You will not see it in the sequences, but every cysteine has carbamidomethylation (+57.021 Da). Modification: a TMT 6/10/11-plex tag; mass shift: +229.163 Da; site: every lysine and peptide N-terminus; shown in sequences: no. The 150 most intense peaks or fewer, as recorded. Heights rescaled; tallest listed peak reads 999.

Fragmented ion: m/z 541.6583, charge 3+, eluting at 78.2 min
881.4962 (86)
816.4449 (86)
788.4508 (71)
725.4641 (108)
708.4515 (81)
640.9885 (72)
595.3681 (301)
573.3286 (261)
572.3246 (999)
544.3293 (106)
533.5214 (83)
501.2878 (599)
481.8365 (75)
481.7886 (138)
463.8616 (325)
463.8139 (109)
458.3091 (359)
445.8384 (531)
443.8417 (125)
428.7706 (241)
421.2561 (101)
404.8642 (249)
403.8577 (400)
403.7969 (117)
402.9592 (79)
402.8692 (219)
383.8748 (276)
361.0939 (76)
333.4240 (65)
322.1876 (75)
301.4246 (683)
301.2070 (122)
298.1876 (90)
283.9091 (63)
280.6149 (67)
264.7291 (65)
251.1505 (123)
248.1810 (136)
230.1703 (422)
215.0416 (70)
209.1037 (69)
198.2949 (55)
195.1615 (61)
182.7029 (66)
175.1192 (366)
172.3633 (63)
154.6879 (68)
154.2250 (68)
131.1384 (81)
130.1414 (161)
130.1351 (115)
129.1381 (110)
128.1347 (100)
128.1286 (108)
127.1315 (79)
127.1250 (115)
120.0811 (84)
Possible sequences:
#1 AAEAPFVIHAVIR | 99%
Molecular formula: C73[13C]4H124N19[15N]O18
Share of listed intensity explained: 50%
Source protein: Transmembrane protein 231 (Tmem231, Q3U284)
Position in protein: 238-250
Organism: Mus musculus
Neutral mass: 1621.953 Da
Marked peaks:
mz,ion
572.3246,b4
501.2878,b3
230.1703,tag ion
175.1192,y1
458.3091,y4
595.3681,y5
573.3286,b4 iso1
130.1414,reporter
301.2070,b1
130.1351,reporter
127.1250,reporter
129.1381,reporter
128.1286,reporter
544.3293,a4
421.2561,int. VIHA
128.1347,reporter
298.1876,y5(2+)
816.4449,b6
120.0811,imm. F
131.1384,reporter
708.4515,y6
127.1315,reporter
322.1876,int. IHA
788.4508,a6

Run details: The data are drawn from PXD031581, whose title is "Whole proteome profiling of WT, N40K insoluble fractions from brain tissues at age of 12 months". Derived from Mus musculus. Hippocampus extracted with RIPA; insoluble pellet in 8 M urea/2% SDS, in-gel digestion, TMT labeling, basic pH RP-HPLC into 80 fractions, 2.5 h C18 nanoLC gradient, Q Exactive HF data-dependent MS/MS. Digestion of the proteins employed trypsin. The instrument was Q Exactive HF, and the fragmentation method was HCD.